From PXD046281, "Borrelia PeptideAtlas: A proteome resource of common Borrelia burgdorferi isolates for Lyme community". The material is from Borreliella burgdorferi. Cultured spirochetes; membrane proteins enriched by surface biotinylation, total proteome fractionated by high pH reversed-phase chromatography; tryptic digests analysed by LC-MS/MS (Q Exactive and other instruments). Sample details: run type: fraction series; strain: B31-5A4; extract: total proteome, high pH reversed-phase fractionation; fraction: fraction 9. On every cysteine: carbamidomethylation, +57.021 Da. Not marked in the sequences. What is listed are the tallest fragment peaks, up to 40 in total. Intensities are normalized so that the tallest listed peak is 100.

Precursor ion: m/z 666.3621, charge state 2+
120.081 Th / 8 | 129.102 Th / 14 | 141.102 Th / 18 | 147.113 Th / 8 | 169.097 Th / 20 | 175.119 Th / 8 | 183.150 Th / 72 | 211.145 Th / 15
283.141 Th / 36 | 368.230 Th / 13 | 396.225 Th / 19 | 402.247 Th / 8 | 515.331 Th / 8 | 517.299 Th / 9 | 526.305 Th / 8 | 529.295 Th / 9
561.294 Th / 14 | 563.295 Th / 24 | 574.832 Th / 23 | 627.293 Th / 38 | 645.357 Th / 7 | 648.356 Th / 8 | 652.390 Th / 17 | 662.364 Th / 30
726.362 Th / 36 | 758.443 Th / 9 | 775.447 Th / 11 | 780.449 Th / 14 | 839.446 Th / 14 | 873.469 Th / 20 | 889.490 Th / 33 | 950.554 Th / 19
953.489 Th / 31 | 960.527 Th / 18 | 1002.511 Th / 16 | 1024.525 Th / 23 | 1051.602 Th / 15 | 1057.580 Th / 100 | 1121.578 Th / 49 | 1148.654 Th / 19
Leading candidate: PIPANLVGM[+15.9949]TFR
P(correct): 99%
Close rivals: none close
Modified residues: oxidation on M9; Theoretical neutral mass: 1330.7067 Da; Cleavages seen: 7 of 11; Precursor neutral mass: 1330.710 Da; Residues whose order the peaks leave open: P1-I2, G8-F11
What each peak is: {"y10-CH4SO": 1057.58, "a2": 183.15, "y10": 1121.58, "y5": 627.29, "internal PAN": 283.14, "y6": 726.36, "y8-CH4SO": 889.49, "y8": 953.49, "y6-CH4SO": 662.36, "y5-CH4SO": 563.30, "y9": 1024.53, "internal IPAN": 396.23, "y9-CH4SO": 960.53, "b2": 211.15, "y10++": 561.29, "y7": 839.45, "y7-CH4SO": 775.45, "y10-CH4SO++": 529.30, "y1": 175.12, "immonium F": 120.08}